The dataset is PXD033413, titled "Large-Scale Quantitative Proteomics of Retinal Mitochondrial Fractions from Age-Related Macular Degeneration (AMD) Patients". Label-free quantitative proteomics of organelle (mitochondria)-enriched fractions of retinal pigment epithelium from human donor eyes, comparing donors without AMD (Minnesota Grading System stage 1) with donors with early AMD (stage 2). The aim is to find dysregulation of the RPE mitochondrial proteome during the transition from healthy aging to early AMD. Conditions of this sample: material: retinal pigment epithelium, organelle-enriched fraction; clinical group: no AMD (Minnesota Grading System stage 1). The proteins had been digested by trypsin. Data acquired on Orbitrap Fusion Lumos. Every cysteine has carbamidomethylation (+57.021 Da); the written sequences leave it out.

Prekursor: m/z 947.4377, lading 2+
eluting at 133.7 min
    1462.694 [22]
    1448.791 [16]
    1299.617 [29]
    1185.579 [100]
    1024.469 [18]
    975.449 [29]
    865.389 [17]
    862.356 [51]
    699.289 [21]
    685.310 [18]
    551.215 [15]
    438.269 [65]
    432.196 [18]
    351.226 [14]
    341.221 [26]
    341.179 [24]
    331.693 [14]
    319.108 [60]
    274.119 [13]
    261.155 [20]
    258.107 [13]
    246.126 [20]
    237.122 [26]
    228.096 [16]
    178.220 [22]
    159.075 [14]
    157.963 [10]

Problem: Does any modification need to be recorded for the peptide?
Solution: Negative.

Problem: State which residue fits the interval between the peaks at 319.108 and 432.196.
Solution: Measured gap 113.088 versus residue mass 113.084: a match to leucine or isoleucine (L/I).

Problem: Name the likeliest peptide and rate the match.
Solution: SACIYNPIIYCFMNK (firm, 99%)

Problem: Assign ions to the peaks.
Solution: y2 = 261.16 | y5 = 699.29 | y6 = 862.36 | y7 = 975.45 | y9 = 1185.58 | y10 = 1299.62 | y11 = 1462.69 | b2 = 159.08 | b3 = 319.11 | b4 = 432.20 | int. NPII = 438.27

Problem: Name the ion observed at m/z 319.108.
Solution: m/z 319.108 is due to b3, that is, the first 3 residues (SAC), charge 1+.

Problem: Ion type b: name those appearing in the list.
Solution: b2, b3 and b4.

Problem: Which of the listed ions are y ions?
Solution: y2, y5, y6, y7, y9, y10 and y11.

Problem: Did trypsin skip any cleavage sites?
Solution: No missed sites.